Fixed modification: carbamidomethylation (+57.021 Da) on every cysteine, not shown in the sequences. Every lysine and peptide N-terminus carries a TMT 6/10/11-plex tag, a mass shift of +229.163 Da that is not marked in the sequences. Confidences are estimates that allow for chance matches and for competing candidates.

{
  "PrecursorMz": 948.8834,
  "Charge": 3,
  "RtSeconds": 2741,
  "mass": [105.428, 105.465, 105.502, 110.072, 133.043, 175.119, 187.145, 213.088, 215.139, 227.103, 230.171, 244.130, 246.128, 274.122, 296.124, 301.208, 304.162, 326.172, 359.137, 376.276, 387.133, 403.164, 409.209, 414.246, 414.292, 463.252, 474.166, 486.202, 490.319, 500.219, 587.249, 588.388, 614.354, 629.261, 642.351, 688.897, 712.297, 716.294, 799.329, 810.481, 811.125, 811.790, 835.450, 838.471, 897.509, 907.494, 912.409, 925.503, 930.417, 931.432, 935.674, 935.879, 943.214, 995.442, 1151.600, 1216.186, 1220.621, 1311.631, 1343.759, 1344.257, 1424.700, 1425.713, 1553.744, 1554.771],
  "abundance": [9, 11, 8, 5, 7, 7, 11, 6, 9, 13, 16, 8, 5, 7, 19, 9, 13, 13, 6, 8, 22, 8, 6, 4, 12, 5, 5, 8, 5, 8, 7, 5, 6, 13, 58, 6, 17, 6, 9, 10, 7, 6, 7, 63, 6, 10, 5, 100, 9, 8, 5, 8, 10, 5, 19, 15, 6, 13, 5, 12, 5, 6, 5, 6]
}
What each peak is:
376.276 → y1
490.319 → y3
1216.186 → y18++
811.125 → y18+++
301.208 → b1
414.292 → b2
588.388 → b7++
943.214 → p-NH3+++
110.072 → immonium H
230.171 → cleaved tag
Candidate sequences:
1. ALPGHLKPFETLLSQNQGGK, carrying a sodium ion in place of a proton (+21.982 Da) at an undetermined site 0.40

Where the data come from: Material from Rattus norvegicus was analysed. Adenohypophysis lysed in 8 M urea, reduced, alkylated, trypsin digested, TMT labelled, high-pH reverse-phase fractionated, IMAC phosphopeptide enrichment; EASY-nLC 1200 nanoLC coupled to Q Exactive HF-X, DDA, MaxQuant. Conditions of this sample: material: adenohypophysis; multiplexed conditions: negative control and GnRH (gonadorelin) treated. Cleaved with trypsin. Fragment ions were generated by HCD.